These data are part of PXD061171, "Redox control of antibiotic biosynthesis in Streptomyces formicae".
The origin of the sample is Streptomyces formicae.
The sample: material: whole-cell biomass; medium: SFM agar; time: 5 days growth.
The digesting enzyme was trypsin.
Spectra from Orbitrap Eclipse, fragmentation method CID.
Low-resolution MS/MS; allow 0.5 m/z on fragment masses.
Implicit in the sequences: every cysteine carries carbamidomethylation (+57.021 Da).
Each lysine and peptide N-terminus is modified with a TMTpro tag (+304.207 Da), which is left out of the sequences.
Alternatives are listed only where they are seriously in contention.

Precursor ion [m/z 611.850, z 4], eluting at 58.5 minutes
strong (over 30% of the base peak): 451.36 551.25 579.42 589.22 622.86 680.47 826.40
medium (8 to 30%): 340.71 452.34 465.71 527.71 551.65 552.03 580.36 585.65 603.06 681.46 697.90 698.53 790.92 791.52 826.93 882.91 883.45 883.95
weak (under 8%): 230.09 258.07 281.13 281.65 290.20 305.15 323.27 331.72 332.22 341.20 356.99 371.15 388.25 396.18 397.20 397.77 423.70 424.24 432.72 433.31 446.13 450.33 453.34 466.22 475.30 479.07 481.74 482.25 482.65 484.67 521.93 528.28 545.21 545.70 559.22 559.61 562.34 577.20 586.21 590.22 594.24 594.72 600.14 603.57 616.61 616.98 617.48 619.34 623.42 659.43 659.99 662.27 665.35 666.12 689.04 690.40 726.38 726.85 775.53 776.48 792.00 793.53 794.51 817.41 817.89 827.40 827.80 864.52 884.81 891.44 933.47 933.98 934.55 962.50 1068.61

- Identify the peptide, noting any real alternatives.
  GLEGDDAKGEAITQK (99%)

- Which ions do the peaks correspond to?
  340.71 (y3²⁺); 451.36 (y1); 452.34 (y1 M+1); 475.30 (b2); 579.42 (y2); 580.36 (y2 M+1); 680.47 (y3); 681.46 (y3 M+1); 697.90 (b8²⁺); 790.92 (b10²⁺); 793.53 (y4); 794.51 (y4 M+1); 826.40 (b11²⁺); 864.52 (y5); 882.91 (b12²⁺); 891.44 (b6); 962.50 (b7)

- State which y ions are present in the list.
  y1, y2, y3, y4 and y5.

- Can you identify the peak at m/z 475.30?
  m/z: 475.30 | Ion: b2 | Description: the first 2 residues (GL), charge 1+

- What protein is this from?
  Small ribosomal subunit protein bS16 (rpsP, A0A291QH74), residues 110 to 124.